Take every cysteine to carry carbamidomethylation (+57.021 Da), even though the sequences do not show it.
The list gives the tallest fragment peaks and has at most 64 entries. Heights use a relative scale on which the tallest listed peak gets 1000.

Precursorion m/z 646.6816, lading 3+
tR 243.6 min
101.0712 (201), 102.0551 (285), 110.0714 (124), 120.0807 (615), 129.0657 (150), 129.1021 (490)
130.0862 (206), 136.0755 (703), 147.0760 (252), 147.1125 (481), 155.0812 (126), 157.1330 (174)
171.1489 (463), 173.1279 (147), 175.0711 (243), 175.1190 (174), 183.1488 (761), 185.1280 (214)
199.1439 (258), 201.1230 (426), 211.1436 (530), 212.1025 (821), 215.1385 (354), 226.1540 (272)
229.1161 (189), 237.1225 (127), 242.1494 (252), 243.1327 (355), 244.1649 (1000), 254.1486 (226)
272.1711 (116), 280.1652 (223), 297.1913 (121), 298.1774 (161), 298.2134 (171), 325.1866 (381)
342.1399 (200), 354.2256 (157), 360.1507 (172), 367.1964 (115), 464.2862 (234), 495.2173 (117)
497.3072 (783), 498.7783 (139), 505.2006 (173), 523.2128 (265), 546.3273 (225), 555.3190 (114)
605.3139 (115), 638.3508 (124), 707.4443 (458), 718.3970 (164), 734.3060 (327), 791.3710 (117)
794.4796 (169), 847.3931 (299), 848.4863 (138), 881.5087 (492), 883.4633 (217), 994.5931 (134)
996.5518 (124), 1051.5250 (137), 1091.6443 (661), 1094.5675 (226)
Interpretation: SSGGAYPNIPLSSPLPGVPK (prob. 0.99)
PTMs: none | Calculated monoisotopic mass: 1937.0258 Da | Explained intensity: 69% | Bond coverage: 12 of 19 | Protein: Mitochondrial-processing peptidase subunit alpha (PMPCA, Q10713) | Position in protein: 34-53 | Species: Homo sapiens | Measured neutral mass: 1937.023 Da
Explained peaks:
- 101.0712: internal-GA-28
- 129.0657: internal-GA
- 129.1021: y1-18
- 130.0862: y1-17
- 136.0755: immonium Y
- 147.0760: a2
- 147.1125: y1
- 155.0812: internal-PG
- 173.1279: internal-LS-28
- 175.0711: b2
- 183.1488: internal-IP-28
- 201.1230: internal-LS
- 211.1436: internal-IP
- 212.1025: internal-PN
- 226.1540: y2-18
- 244.1649: y2
- 254.1486: internal-PGV
- 280.1652: internal-PLS-18
- 298.1774: internal-PLS
- 325.1866: internal-PNI
- 342.1399: b5-18
- 354.2256: y7^2
- 360.1507: b5
- 464.2862: internal-PLPGV
- 495.2173: a6
- 497.3072: y5
- 505.2006: b6-18
- 523.2128: b6
- 546.3273: y11^2
- 707.4443: y7
- 734.3060: b8
- 794.4796: y8
- 847.3931: b9
- 881.5087: y9
- 994.5931: y10
- 1091.6443: y11

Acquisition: The sample was taken from Homo sapiens. Precursors were fragmented using HCD.